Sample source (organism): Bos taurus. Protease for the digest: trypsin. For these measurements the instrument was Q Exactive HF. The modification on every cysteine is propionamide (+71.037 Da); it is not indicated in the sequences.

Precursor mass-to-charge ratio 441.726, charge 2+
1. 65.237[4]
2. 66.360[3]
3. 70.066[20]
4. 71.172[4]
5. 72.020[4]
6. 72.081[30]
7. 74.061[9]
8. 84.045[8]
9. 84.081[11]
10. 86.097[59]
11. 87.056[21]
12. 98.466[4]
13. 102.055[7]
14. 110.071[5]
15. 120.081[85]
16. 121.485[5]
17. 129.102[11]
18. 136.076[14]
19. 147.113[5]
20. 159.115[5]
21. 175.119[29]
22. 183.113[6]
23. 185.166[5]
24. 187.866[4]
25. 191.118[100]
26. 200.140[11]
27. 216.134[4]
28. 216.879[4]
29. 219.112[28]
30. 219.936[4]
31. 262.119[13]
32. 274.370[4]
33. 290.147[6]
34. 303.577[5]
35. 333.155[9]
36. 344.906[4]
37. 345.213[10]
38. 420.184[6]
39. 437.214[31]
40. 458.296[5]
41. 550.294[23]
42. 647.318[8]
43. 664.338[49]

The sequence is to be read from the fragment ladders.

A precursor at m/z 441.726 with charge 2+ means a neutral mass of 881.437 Da.

Starting from water plus a proton (19.018), the y series reads from the C-terminus:
y1 175.119: +156.101 = R
y2 290.147: +115.028 = D
y3 437.214: +147.067 = F
y4 550.294: +113.080 = L/I
y5 664.338: +114.044 = N
Subtract the last y ion from the whole peptide (MH+): 218.11 = a gap that may be A + F (this step gives no order)

b series (read from the N-terminus; start 1.007, a proton):
b2 219.112: +218.105 = a gap that may be A + F (this step gives no order)
b3 333.155: +114.043 = N

The steps fix <gap 218.105>NLFDR, where a mass stands for residues that they leave open. Read L as L or I.

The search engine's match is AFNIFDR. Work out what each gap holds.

218.105 Da is AF, whose residues add up to 218.106.
The peptide's calculated mass is 881.440 Da.

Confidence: 0.99
Peak annotations: 86.097 imm L/I | 87.056 imm N | 120.081 imm F | 175.119 y1+ | 191.118 a2+ | 219.112 b2+ | 262.119 int FN | 290.147 y2+ | 333.155 b3+ | 420.184 y3-NH3+ | 437.214 y3+ | 550.294 y4+ | 647.318 y5-NH3+ | 664.338 y5+